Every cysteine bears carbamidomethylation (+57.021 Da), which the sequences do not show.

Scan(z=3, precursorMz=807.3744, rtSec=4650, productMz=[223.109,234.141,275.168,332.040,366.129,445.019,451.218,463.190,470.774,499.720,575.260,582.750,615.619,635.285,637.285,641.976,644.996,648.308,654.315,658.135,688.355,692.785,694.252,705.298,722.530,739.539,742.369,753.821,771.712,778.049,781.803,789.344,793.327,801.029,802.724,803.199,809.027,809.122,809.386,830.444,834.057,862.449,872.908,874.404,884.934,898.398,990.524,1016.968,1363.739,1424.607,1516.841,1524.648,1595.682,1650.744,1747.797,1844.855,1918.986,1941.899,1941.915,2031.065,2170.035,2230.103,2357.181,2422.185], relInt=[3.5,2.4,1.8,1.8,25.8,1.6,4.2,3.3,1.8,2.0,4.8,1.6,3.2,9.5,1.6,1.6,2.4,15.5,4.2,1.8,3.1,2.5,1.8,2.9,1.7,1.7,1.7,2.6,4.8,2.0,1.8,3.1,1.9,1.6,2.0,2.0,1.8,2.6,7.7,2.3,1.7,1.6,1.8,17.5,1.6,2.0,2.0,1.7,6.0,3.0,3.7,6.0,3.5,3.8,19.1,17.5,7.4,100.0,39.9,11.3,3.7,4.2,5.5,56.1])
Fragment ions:
  223.109 a2
  366.129 b3
  635.285 internal PPPPMD
  654.315 y11 2+
  874.404 y15 2+
  1650.744 y14
  1747.797 y15
  1844.855 y16
  1941.899 y17
Peptide candidates:
#1 SYDIPPPPMDPEHDFYTAISK, 0.90
Modified residues: none
Elemental formula: C111H158N24O35S
Calculated monoisotopic mass: 2419.1042 Da
Mass error: -1.2 ppm
Precursor neutral mass: 2419.101 Da

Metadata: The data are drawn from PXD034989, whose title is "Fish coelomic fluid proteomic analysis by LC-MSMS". Protease: trypsin. Which instrument? timsTOF Pro.